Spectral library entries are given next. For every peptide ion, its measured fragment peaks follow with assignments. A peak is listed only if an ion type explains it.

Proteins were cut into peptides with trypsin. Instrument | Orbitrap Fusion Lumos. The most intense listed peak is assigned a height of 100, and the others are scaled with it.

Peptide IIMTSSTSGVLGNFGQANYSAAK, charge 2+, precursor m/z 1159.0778
1340.655,100 = y13
199.180,73 = a2
1227.570,73 = y12
909.442,65 = y9
227.174,62 = b2
376.218,47 = y4
539.280,46 = y5
653.319,45 = y6
724.355,43 = y7
1496.749,37 = y15
233.095,29 = internal MT
528.283,24 = b5-H2O
1056.514,23 = y10
358.212,22 = b3
1210.532,20 = y12-NH3
289.187,19 = y3
218.149,16 = y2
Confidence: 90%